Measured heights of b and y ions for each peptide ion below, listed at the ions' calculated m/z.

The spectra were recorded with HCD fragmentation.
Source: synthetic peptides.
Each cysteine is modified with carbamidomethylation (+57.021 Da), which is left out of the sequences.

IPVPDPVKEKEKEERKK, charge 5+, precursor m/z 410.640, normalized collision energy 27
147.1128 2 y1
211.1441 4 b2
280.6794 3 y4^2+
310.2125 3 b3
444.5929 6 y10^3+
473.7694 2 y7^2+
477.6157 3 y11^3+
509.9666 56 y12^3+
522.2922 5 b5
537.8170 2 y8^2+
548.3090 4 y13^3+
580.6599 100 y14^3+
602.3383 5 y9^2+
613.6827 6 y15^3+
666.3857 10 y10^2+
689.3940 2 y5
715.9199 3 y11^2+
764.4463 25 y12^2+
821.9598 4 y13^2+

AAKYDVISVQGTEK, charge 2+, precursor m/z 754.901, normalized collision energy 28
143.0815 4 b2
147.1128 11 y1
271.1765 24 b3
276.1554 7 y2
377.2031 5 y3
434.2398 66 b4
549.2667 33 b5
562.2831 26 y5
617.3273 1 b12^2+
648.3351 36 b6
661.3515 18 y6
683.8643 88 y12^2+
719.3828 17 y13^2+
748.3835 88 y7
761.4192 32 b7
848.4512 6 b8
861.4677 76 y8
947.5197 7 b9
960.5360 37 y9
1075.5630 91 y10
1132.5997 2 b11
1238.6263 100 y11
1362.6899 4 b13
1366.7213 3 y12

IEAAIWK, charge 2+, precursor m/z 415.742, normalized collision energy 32
147.1128 30 y1
243.1339 39 b2
314.1711 7 b3
333.1921 100 y2
385.2082 13 b4
446.2762 14 y3
517.3133 12 y4
588.3504 57 y5
717.3930 48 y6

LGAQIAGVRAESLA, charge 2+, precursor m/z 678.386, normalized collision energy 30
171.1128 16 b2
203.1390 6 y2
242.1499 14 b3
370.2085 47 b4
419.2137 2 y4
483.2926 11 b5
533.8038 4 b11^2+
554.3297 3 b6
577.3198 8 b12^2+
611.3511 2 b7
646.3519 14 y6
710.4196 2 b8
745.4203 6 y7
802.4418 54 y8
866.5207 2 b9
873.4789 100 y9
986.5629 42 y10
1066.6003 7 b11
1114.6215 6 y11
1153.6324 8 b12
1185.6586 3 y12
1242.6801 5 y13

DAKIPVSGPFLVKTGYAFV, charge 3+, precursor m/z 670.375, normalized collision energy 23
118.0863 24 y1
265.1547 64 y2
315.1663 6 b3
336.1918 3 y3
428.2504 27 b4
433.2425 6 b9^2+
506.7767 6 b10^2+
563.3188 18 b11^2+
612.8530 6 b12^2+
621.3501 15 y11^2+
624.3715 9 b6
657.3243 6 y6
711.4036 9 b7
755.9351 6 b15^2+
768.4250 18 b8
785.4192 21 y7
791.4374 9 y15^2+
837.4667 18 b16^2+
847.9794 6 y16^2+
872.9852 100 b17^2+
884.4876 30 y8
946.5195 48 b18^2+
997.5717 12 y9
1012.5462 12 b10
1125.6302 9 b11
1224.6987 9 b12

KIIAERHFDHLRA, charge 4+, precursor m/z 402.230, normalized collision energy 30
242.1863 2 b2
246.1561 7 y2
248.6532 40 y4^2+
306.1666 5 y5^2+
351.1897 7 y8^3+
359.2401 36 y3
370.8733 7 b9^3+
379.7008 12 y6^2+
417.8829 17 y10^3+
424.7587 3 b7^2+
448.2303 5 y7^2+
455.5776 98 y11^3+
493.2723 61 y12^3+
496.2990 42 y4
498.2929 2 b8^2+
526.2808 5 y8^2+
555.8063 4 b9^2+
590.8021 19 y9^2+
611.3260 7 y5
626.3207 100 y10^2+
682.8627 36 y11^2+
758.3944 2 y6
895.4533 1 y7

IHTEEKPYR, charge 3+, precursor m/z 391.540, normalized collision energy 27
175.1190 9 y1
218.1212 29 y3^2+
251.1503 33 b2
282.1686 4 y4^2+
338.1823 13 y2
346.6899 9 y5^2+
352.1979 5 b3
411.2112 2 y6^2+
435.2350 100 y3
461.7351 52 y7^2+
481.2405 6 b4
530.2645 51 y8^2+
563.3300 7 y4
610.2831 9 b5
692.3726 12 y5
821.4152 6 y6
922.4629 5 y7

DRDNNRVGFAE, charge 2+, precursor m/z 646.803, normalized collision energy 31
148.0604 5 y1
219.0975 12 y2
272.1353 5 b2
366.1660 1 y3
386.1783 6 b6^2+
387.1623 10 b3
435.7125 2 b7^2+
501.2052 2 b4
522.2559 1 y5
537.7574 4 b9^2+
573.2759 14 b10^2+
589.2891 100 y10^2+
678.3569 2 y6
792.3999 2 y7
906.4428 10 y8
1021.4697 9 y9

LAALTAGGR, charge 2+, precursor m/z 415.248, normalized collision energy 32
175.1190 7 y1
185.1284 88 b2
231.1270 2 y5^2+
232.1404 1 y2
256.1656 42 b3
287.6690 1 y6^2+
289.1619 14 y3
360.1990 30 y4
461.2467 92 y5
574.3307 43 y6
645.3679 100 y7
716.4050 41 y8